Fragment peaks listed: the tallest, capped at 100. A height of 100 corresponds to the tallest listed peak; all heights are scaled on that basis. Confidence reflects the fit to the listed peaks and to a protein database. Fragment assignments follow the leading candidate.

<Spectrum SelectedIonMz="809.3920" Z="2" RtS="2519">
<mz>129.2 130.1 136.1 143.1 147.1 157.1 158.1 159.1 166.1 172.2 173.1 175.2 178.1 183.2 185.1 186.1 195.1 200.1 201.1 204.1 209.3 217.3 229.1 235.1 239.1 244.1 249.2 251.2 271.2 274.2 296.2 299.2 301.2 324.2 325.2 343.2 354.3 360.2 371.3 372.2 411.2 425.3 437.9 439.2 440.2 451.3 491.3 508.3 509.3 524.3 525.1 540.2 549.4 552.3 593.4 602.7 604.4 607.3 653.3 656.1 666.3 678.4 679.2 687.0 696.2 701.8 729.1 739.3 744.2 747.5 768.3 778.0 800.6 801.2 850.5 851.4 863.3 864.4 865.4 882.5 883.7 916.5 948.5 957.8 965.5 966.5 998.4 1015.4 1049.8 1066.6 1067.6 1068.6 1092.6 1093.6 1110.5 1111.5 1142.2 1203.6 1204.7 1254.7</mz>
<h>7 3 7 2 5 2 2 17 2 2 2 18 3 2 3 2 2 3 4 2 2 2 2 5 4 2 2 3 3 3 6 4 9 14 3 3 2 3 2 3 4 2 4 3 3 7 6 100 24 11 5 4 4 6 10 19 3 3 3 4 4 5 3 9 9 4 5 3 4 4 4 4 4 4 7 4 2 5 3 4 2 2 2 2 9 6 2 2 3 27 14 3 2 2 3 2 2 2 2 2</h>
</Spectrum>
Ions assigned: [(175.2, "y1+ +R"), (274.2, "y2+ +V"), (411.2, "y3+ +H"), (508.3, "y4+ +P"), (850.5, "y7+ +LND"), (965.5, "y8+ +D"), (1066.6, "y9+ +T"), (1203.6, "y10+ +H"), (602.7, "y10++"), (229.1, "b2+ +ID"), (552.3, "b4+ +WH"), (653.3, "b5+ +T"), (768.3, "b6+ +D"), (1110.5, "b9+ +LND"), (491.3, "y4-NH3+"), (948.5, "y8-NH3+"), (593.4, "y10-H2O++"), (1092.6, "b9-H2O+"), (201.1, "a2+"), (524.3, "a4+"), (159.1, "imm(W)"), (509.3, "y4+ M+1"), (851.4, "y7+ M+1"), (966.5, "y8+ M+1"), (1067.6, "y9+ M+1"), (1111.5, "b9+ M+1")]
Best hit: IDWHTDLNDPHVR 99%
Modifications: none | Elemental formula: C71H104N22O22 | Calculated monoisotopic mass: 1616.7696 Da | Precursor mass error: -0.1 ppm | Explained intensity: 54% | Precursor neutral mass: 1616.769 Da | Order not shown by the fragments: I1-D2, L7-D9

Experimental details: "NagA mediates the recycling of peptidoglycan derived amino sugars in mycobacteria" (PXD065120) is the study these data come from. The biological material was derived from Mycolicibacterium smegmatis. The sample: material: whole cells; medium: Middlebrook 7H9; time: mid-exponential phase (OD600 0.8); genotype: wild type. The enzyme used for digestion was trypsin. Acquired on Orbitrap Fusion. MS2 resolution: low (0.5 m/z tolerance).